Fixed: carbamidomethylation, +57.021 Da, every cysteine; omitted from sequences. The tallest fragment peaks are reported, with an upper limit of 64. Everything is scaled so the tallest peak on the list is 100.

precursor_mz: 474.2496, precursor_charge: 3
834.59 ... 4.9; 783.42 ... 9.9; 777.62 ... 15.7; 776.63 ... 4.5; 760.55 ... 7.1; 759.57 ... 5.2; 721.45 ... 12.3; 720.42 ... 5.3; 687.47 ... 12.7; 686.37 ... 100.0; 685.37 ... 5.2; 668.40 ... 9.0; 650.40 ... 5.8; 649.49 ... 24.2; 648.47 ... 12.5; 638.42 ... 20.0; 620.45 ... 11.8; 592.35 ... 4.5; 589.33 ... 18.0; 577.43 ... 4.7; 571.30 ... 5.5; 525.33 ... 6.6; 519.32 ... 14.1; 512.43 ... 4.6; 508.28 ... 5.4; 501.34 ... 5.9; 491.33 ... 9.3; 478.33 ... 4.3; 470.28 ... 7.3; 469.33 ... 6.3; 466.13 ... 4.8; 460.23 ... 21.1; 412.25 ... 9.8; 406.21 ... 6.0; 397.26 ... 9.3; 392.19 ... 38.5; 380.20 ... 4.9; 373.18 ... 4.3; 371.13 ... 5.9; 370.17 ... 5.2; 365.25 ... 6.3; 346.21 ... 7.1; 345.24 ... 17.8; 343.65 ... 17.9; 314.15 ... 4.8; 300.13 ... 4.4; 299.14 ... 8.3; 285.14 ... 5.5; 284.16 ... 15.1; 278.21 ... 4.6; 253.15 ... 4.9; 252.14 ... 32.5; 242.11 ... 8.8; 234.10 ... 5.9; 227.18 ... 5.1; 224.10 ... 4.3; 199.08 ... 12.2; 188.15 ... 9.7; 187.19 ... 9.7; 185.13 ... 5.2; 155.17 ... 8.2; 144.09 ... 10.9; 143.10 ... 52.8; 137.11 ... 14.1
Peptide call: FK[Label:13C(6)15N(2)]IPGSPPESMGR[Label:13C(6)15N(4)] - very high
Mods: a heavy SILAC label on K2 and a heavy SILAC label on R13 | Chemical formula: C50[13C]12H99N11[15N]6O18S | Calculated monoisotopic mass: 1419.7299 Da | Error: -2.1 ppm | Bond coverage: 9 of 12 | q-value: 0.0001 | Precursor neutral mass: 1419.727 Da | Residues the ladder does not order: F1-K2, P4-S6
Ions assigned:
- y(1)+, 185.13
- y(3)++, 187.19
- b(3)++, 199.08
- y(2)+, 242.11
- b(2)+, 284.16
- y(6)++, 343.65
- y(3)+, 373.18
- y(7)++, 392.19
- b(3)+, 397.26
- y(4)+, 460.23
- y(5)-H2O+, 571.30
- y(5)+, 589.33
- b(6)-H2O+, 620.45
- b(6)+, 638.42
- y(6)+, 686.37
- y(6)+ M+1, 687.47
- y(7)+, 783.42

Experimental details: Origin (species): Homo sapiens. Conditions of this sample: strain: HEK293 Flp-In T-REx; material: whole cell lysate; medium: SILAC DMEM high glucose with 10% dialyzed FBS; time: 72 h after siRNA transfection; silac mix: TRABD siRNA versus non-targeting siRNA. Cleavage enzyme: trypsin. Note that the data were acquired on Orbitrap Ascend with HCD fragmentation. The fragment scans are low resolution (about ±0.5 m/z).